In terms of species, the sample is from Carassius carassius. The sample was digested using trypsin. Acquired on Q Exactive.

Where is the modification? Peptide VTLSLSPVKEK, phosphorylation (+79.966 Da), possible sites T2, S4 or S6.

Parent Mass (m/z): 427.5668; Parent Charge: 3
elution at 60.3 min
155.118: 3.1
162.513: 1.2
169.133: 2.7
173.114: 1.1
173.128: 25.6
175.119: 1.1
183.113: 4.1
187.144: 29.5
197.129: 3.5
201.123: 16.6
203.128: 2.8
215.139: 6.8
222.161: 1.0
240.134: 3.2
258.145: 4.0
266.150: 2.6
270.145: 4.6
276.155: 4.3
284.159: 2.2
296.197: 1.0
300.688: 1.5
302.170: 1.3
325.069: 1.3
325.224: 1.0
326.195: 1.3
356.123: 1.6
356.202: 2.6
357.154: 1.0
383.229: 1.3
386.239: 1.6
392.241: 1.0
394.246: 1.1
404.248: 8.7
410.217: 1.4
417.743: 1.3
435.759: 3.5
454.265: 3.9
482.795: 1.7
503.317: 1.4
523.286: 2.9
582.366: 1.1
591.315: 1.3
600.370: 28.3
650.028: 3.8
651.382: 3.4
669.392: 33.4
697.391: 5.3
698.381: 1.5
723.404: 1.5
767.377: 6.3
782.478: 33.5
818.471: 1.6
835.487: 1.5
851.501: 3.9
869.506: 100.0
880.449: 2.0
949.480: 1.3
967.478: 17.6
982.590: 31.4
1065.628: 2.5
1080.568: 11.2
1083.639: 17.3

The observation of y6 at 767.377 and y7 at 880.449 is consistent with S6 and inconsistent with S4. The site that agrees with b2 at 201.123, y8 at 967.478 and y9 at 1080.568 is S6 and not T2. VTLSLS[Phospho]PVKEK, with S6 as the site.

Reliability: secure, 99%
Peak identities: y8-H3PO4 (869.506) | y7-H3PO4 (782.478) | y6-H3PO4 (669.392) | y9-H3PO4 (982.590) | internal TL-CO (187.144) | y5 (600.370) | a2 (173.128) | y8 (967.478) | y10-H3PO4 (1083.639) | b2 (201.123) | y9 (1080.568) | y3 (404.248) | internal TL (215.139) | y6 (767.377) | y2 (276.155) | b2-H2O (183.113) | y2-H2O (258.145) | internal PVKE (454.265) | internal PV (197.129) | internal PV-CO (169.133) | internal TLS-H2O (284.159) | y7 (880.449) | y3-H2O (386.239) | y5++ (300.688) | y4 (503.317) | y8-H2O (949.480) | b4-H2O (383.229) | y10++ (591.315) | internal TLS (302.170) | y5-H2O (582.366) | internal PVK (325.224) | b3-H2O (296.197)